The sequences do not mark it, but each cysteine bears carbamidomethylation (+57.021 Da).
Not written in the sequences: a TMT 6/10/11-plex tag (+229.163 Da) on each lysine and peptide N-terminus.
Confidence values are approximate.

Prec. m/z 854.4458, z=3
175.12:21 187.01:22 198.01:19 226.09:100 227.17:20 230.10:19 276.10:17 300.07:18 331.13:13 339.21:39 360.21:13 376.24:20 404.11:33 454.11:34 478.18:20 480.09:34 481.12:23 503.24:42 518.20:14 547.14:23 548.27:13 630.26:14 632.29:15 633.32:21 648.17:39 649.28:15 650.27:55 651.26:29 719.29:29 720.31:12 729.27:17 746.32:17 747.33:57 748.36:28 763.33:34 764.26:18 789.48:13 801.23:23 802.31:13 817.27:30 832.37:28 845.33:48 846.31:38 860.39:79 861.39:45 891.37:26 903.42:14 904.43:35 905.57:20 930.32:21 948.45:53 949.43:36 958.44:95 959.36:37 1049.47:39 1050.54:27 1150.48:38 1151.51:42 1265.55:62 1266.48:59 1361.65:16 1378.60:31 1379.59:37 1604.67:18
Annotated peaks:
ion	m/z
y1	175.12
y2	276.10
b1	331.13
y3	404.11
b2	478.18
y4	503.24
b3-98	547.14
y5-18	632.29
y11^2	633.32
b4-98	648.17
b4-98 isotope	649.28
y5	650.27
y5 isotope	651.26
b4 or y6-17	746.32
b5-98	747.33
b5-98 isotope	748.36
y6	763.33
y6 isotope	764.26
b5	845.33
b6-98	860.39
b6-98 isotope	861.39
y7	891.37
y8	948.45
y8 isotope	949.43
b6	958.44
b6 isotope	959.36
y9	1049.47
y9 isotope	1050.54
y10	1150.48
y11	1265.55
y11 isotope	1266.48
y12-17	1361.65
y12	1378.60
Suggested sequence: TFS(+79.97)TVLPQIDTTGQLFVQTR
Assignment confidence: 0.75
Next best: TFST(+79.97)VLPQIDTTGQLFVQTR - 0.25
Species: Homo sapiens
Observed mass: 2560.316 Da

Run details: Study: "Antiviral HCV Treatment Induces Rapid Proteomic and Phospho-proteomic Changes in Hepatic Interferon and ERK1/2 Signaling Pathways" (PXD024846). Material from Homo sapiens was analysed. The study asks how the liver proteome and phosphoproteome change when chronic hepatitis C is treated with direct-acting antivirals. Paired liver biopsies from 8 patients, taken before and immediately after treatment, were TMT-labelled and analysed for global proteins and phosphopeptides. The sample: material: liver biopsy; clinical group: chronic hepatitis C virus infection; treatment: before and after direct-acting antiviral therapy mixed in TMT plex. The instrument used was Orbitrap Fusion. Low-resolution MS/MS; allow 0.5 m/z on fragment masses.